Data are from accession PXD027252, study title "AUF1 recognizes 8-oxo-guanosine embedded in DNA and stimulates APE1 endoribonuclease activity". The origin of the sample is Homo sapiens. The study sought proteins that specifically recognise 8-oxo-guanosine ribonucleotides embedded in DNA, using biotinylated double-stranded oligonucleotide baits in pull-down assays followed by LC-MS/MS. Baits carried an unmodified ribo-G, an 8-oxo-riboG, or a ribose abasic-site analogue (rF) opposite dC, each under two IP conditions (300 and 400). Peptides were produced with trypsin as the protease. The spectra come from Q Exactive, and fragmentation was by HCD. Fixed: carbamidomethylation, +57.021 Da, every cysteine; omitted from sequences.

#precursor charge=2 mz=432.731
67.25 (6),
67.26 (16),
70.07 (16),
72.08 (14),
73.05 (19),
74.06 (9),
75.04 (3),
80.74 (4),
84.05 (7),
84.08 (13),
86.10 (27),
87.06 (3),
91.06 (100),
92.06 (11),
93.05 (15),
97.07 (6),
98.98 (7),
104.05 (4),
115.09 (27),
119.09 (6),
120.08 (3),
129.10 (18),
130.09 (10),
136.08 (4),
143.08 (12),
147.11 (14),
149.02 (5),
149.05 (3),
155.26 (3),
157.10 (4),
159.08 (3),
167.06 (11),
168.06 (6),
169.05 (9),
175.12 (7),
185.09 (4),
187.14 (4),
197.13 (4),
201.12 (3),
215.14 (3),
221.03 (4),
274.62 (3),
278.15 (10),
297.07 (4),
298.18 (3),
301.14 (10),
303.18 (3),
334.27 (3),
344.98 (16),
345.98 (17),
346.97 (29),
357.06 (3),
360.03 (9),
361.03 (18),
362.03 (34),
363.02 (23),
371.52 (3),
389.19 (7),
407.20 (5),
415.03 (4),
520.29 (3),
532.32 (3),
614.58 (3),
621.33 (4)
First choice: AATTIEMK
Reliability: almost certain
Next best: nothing close
Mods: none
Share of listed intensity explained: 26%
Bonds covered: 6 of 7
Protein: Peptidylprolyl isomerase domain and WD repeat-containing protein 1 (PPWD1, Q96BP3)
Taxon: Homo sapiens
Measured neutral mass: 863.447 Da
Residues the ladder does not order: none
Fragment matches: [(74.06, "Imm-T"), (84.05, "Imm-E-H2O"), (84.08, "Imm-K-NH3"), (86.10, "Imm-L/I"), (104.05, "Imm-M"), (115.09, "a2"), (129.10, "y1-H2O"), (130.09, "y1-NH3"), (143.08, "b2"), (147.11, "y1"), (278.15, "y2"), (389.19, "y3-H2O"), (407.20, "y3"), (520.29, "y4"), (621.33, "y5")]